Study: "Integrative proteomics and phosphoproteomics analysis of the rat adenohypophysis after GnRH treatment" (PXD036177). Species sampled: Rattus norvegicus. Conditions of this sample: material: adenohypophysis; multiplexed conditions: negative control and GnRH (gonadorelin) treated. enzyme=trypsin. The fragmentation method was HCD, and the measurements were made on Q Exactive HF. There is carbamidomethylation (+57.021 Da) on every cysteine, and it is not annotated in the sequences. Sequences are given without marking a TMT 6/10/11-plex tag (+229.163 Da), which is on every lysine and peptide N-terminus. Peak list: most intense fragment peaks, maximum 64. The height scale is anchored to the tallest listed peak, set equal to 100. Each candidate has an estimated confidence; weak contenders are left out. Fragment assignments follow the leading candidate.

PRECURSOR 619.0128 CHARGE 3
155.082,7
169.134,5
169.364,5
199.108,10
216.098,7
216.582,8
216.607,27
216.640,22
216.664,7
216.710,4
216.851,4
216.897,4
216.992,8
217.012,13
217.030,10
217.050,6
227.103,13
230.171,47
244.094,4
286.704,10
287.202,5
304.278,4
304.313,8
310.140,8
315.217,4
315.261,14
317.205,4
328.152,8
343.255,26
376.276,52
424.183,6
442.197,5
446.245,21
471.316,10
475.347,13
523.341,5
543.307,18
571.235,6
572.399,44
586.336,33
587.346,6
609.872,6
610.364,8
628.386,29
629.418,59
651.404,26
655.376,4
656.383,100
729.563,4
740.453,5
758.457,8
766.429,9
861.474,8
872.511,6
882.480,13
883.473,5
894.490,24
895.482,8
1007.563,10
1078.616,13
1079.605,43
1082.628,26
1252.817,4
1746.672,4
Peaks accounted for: b4+ (656.38); y4+ (629.42); y1+ (376.28); intact tag (230.17); y3+ (572.40); a4+ (628.39); b2+ (446.25); b3+ (543.31); b6+ (882.48); y2+ (475.35); y3++ (286.70); PET internal (328.15); y5+ (758.46); PET-H2O internal (310.14); PETNE internal (571.24); y6+ (872.51); y5-H2O+ (740.45); PETN internal (442.20); y4++ (315.22); b1+ (317.21)
Candidate sequences:
1) SEPIPETNEGPVK | 99%
Modifications: only the fixed ones
Formula: C76[13C]8H137N17[15N]2O27
Calculated mass: 1854.0140 Da
Error: +1.4 ppm
Backbone bonds with an ion: 11 of 12
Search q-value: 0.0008